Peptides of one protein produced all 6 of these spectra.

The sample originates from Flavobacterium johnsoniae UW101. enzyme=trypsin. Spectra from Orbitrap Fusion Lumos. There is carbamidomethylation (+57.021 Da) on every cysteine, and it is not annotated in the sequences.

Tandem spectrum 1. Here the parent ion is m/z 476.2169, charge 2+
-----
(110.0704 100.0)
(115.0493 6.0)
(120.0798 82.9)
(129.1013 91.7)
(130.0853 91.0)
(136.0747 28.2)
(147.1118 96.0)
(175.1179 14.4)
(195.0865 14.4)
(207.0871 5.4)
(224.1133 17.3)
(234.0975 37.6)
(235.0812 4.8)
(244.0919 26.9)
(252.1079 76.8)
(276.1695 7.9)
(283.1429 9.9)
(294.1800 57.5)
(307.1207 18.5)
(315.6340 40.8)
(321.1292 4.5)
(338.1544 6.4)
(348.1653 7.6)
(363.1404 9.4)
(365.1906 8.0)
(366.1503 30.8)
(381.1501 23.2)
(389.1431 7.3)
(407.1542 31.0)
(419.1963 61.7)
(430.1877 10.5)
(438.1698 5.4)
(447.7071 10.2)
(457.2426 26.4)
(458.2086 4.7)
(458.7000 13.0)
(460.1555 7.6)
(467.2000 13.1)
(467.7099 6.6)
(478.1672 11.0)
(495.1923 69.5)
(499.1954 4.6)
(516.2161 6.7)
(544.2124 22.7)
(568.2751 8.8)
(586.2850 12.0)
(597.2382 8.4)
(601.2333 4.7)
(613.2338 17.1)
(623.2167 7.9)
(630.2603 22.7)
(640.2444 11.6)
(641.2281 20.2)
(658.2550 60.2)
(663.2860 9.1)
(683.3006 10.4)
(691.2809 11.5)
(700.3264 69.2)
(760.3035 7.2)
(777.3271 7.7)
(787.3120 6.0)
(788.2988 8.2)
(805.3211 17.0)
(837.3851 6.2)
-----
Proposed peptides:
  GGHNEYFK - 99%
Peak identities:
* 147.1118 = y(1)
* 294.1800 = y(2)
* 457.2426 = y(3)
* 586.2850 = y(4)
* 700.3264 = y(5)
* 837.3851 = y(6)
* 419.1963 = y(6)^2
* 447.7071 = y(7)^2
* 115.0493 = b(2)
* 252.1079 = b(3)
* 366.1503 = b(4)
* 495.1923 = b(5)
* 658.2550 = b(6)
* 805.3211 = b(7)
* 129.1013 = y(1)-18
* 130.0853 = y(1)-17
* 276.1695 = y(2)-18
* 568.2751 = y(4)-18
* 683.3006 = y(5)-17
* 234.0975 = b(3)-18
* 478.1672 = b(5)-17
* 640.2444 = b(6)-18
* 641.2281 = b(6)-17
* 787.3120 = b(7)-18
* 788.2988 = b(7)-17
* 224.1133 = a(3)
* 338.1544 = a(4)
* 467.2000 = a(5)
* 630.2603 = a(6)
* 777.3271 = a(7)
* 195.0865 = int(GH)
* 244.0919 = int(NE)
* 363.1404 = int(HNE-18)
* 381.1501 = int(HNE)
* 389.1431 = int(NEY-18)
* 407.1542 = int(NEY)
* 438.1698 = int(GHNE)
* 544.2124 = int(HNEY)
* 110.0704 = imm H
* 120.0798 = imm F
* 136.0747 = imm Y

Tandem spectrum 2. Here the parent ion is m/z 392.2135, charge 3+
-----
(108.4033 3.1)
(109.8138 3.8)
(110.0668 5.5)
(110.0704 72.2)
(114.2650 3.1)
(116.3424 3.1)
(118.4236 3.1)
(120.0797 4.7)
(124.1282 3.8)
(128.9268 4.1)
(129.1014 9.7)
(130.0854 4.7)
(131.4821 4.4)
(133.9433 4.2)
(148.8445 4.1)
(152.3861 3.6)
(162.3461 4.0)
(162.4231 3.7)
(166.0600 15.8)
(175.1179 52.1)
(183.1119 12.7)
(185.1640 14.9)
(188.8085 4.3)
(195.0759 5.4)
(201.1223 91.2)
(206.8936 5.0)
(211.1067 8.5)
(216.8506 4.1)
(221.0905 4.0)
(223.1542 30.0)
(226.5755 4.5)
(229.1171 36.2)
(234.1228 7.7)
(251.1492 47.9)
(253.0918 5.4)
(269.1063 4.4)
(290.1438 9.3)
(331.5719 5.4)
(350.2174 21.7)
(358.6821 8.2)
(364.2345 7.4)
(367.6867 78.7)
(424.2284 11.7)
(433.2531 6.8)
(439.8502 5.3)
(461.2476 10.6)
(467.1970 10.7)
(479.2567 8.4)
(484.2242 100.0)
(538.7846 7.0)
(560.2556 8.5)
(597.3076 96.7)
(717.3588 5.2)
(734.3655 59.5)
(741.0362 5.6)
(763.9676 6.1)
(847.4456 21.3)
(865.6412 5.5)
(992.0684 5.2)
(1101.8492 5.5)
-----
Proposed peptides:
  VEVIHLGHDR - 99%
Peak identities:
* 175.1179 = y(1)
* 290.1438 = y(2)
* 484.2242 = y(4)
* 597.3076 = y(5)
* 734.3655 = y(6)
* 367.6867 = y(6)^2
* 847.4456 = y(7)
* 424.2284 = y(7)^2
* 229.1171 = b(2)
* 467.1970 = y(4)-17
* 358.6821 = y(6)-18^2
* 211.1067 = b(2)-18
* 201.1223 = a(2)
* 223.1542 = int(IH-28)
* 251.1492 = int(IH)
* 253.0918 = int(HD)
* 350.2174 = int(VIH)
* 364.2345 = int(IHL)
* 479.2567 = int(EVIH)
* 110.0704 = imm H

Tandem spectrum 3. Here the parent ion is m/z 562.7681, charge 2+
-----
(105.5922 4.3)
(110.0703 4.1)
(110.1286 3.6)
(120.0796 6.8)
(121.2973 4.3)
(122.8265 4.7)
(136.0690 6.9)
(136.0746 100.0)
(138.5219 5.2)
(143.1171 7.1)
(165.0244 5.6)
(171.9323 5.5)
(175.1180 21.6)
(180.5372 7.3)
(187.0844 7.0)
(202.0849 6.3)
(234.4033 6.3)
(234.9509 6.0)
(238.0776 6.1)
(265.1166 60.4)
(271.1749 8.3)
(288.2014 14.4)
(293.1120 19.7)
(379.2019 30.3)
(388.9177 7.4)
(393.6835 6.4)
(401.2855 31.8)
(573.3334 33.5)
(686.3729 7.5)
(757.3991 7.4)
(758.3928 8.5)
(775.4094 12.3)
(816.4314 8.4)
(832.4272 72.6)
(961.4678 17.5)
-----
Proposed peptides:
  YEGW[Oxidation]GDILR - 90%
Peak identities:
* 175.1180 = y(1)
* 288.2014 = y(2)
* 401.2855 = y(3)
* 573.3334 = y(5)
* 775.4094 = y(6)
* 832.4272 = y(7)
* 961.4678 = y(8)
* 293.1120 = b(2)
* 271.1749 = y(2)-17
* 757.3991 = y(6)-18
* 379.2019 = y(6)-18^2
* 265.1166 = a(2)
* 136.0746 = imm Y

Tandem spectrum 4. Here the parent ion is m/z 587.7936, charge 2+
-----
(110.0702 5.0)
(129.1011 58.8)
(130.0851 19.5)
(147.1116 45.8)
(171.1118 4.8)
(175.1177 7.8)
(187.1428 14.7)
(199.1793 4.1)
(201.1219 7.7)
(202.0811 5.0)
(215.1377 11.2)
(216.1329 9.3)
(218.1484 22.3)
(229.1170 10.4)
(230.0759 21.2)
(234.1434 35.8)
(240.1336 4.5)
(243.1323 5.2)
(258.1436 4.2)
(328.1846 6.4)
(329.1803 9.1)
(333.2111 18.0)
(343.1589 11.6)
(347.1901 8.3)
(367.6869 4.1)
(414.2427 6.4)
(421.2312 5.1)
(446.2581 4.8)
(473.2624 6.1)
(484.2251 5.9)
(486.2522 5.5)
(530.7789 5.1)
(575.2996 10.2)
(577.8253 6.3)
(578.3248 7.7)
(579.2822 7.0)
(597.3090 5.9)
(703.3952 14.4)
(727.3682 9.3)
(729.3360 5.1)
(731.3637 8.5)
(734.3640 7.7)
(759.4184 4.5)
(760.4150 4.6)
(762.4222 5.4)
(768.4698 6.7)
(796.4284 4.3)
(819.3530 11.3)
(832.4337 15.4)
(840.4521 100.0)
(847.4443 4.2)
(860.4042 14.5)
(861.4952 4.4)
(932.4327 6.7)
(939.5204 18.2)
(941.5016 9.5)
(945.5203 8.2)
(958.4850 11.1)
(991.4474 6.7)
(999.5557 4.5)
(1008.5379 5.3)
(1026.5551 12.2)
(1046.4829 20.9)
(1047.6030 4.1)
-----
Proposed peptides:
  NDLEKEVEAK - 90%
Peak identities:
* 147.1116 = y(1)
* 218.1484 = y(2)
* 347.1901 = y(3)
* 446.2581 = y(4)
* 575.2996 = y(5)
* 703.3952 = y(6)
* 832.4337 = y(7)
* 945.5203 = y(8)
* 473.2624 = y(8)^2
* 530.7789 = y(9)^2
* 230.0759 = b(2)
* 343.1589 = b(3)
* 729.3360 = b(6)
* 129.1011 = y(1)-18
* 130.0851 = y(1)-17
* 201.1219 = y(2)-17
* 329.1803 = y(3)-18
* 202.0811 = a(2)
* 579.2822 = precursor-17^2
* 486.2522 = int(DLEK)

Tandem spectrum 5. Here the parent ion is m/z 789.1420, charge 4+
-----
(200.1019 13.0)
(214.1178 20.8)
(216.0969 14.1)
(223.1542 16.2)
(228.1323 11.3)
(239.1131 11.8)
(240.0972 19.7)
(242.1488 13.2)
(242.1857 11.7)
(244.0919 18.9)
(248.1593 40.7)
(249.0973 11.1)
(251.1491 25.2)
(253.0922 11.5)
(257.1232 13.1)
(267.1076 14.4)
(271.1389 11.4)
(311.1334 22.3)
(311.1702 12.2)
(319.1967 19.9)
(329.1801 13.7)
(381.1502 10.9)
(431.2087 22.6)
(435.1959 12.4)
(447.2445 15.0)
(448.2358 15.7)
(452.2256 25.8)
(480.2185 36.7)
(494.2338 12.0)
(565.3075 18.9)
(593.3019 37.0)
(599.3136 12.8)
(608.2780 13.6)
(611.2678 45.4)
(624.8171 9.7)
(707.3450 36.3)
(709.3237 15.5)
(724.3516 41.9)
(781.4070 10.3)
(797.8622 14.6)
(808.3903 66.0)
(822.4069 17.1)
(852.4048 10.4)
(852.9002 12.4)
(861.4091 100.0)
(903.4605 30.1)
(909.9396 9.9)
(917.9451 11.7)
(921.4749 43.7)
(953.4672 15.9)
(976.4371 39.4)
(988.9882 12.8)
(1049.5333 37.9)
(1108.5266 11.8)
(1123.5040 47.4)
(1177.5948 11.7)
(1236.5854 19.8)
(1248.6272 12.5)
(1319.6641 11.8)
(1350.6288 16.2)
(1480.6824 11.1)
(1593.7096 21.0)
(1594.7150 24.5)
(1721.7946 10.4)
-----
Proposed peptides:
  VNEHLNTLQQAAIKNENLFDHLM[Dioxidation]EATK - 90%
Peak identities:
* 248.1593 = y(2)
* 319.1967 = y(3)
* 448.2358 = y(4)
* 611.2678 = y(5)
* 724.3516 = y(6)
* 861.4091 = y(7)
* 431.2087 = y(7)^2
* 976.4371 = y(8)
* 1123.5040 = y(9)
* 1236.5854 = y(10)
* 1350.6288 = y(11)
* 1593.7096 = y(13)
* 1721.7946 = y(14)
* 917.9451 = y(15)^2
* 953.4672 = y(16)^2
* 988.9882 = y(17)^2
* 214.1178 = b(2)
* 480.2185 = b(4)
* 593.3019 = b(5)
* 707.3450 = b(6)
* 808.3903 = b(7)
* 921.4749 = b(8)
* 1049.5333 = b(9)
* 1177.5948 = b(10)
* 1248.6272 = b(11)
* 624.8171 = b(11)^2
* 1319.6641 = b(12)
* 852.4048 = y(14)-18^2
* 852.9002 = y(14)-17^2
* 1108.5266 = y(19)-17^2
* 903.4605 = b(8)-18
* 452.2256 = a(4)
* 565.3075 = a(5)
* 200.1019 = int(QA)
* 216.0969 = int(NT)
* 223.1542 = int(HL-28)
* 228.1323 = int(LN)
* 239.1131 = int(EH-28)
* 242.1488 = int(LQ)
* 242.1857 = int(IK)
* 244.0919 = int(NE)
* 249.0973 = int(EH-18)
* 251.1491 = int(HL)
* 253.0922 = int(DH)
* 257.1232 = int(QQ)
* 267.1076 = int(EH)
* 271.1389 = int(QAA)
* 311.1702 = int(LNT-18)
* 329.1801 = int(LNT)
* 381.1502 = int(NEH)
* 494.2338 = int(NEHL)
* 1594.7150 = y(13) 13C

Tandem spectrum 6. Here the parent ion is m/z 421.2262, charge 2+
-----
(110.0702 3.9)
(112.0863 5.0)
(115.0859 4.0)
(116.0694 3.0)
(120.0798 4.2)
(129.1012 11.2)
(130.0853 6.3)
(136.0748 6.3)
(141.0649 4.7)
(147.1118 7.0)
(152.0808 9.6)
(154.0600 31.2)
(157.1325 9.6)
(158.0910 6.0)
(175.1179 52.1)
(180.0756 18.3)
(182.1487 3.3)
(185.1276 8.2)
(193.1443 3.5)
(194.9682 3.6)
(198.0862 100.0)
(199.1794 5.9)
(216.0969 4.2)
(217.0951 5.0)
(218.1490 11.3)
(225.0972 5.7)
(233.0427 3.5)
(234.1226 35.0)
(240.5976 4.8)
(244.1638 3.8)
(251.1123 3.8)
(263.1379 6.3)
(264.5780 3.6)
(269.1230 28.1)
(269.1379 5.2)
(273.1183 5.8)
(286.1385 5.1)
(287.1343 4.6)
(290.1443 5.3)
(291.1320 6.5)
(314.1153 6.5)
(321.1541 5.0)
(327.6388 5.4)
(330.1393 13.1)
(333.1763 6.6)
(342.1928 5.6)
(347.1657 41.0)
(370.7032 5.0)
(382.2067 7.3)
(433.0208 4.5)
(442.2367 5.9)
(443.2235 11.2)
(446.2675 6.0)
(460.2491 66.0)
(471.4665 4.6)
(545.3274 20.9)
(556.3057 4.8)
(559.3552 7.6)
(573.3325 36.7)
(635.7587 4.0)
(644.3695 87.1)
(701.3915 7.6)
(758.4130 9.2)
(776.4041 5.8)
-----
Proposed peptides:
  T[Dehydrated]GGALLGDR - 90%
Peak identities:
* 175.1179 = y(1)
* 290.1443 = y(2)
* 347.1657 = y(3)
* 460.2491 = y(4)
* 573.3325 = y(5)
* 644.3695 = y(6)
* 701.3915 = y(7)
* 758.4130 = y(8)
* 141.0649 = b(2)
* 198.0862 = b(3)
* 269.1230 = b(4)
* 382.2067 = b(5)
* 158.0910 = y(1)-17
* 273.1183 = y(2)-17
* 330.1393 = y(3)-17
* 442.2367 = y(4)-18
* 443.2235 = y(4)-17
* 556.3057 = y(5)-17
* 342.1928 = y(7)-18^2
* 370.7032 = y(8)-18^2
* 180.0756 = b(3)-18
* 251.1123 = b(4)-18
* 157.1325 = int(AL-28)
* 185.1276 = int(AL)
* 286.1385 = int(LGD)
* 112.0863 = imm R-17

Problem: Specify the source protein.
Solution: Fused isobutyryl-CoA mutase (icmF, A5FHG1).

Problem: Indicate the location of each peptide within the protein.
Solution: VEVIHLGHDR (41-50), GGHNEYFK (74-81), TGGALLGDR (241-249), YEGWGDILR (568-576), NDLEKEVEAK (716-725), VNEHLNTLQQAAIKNENLFDHLMEATK (1098-1124).

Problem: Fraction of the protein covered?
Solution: 73 of 1146 residues (6%).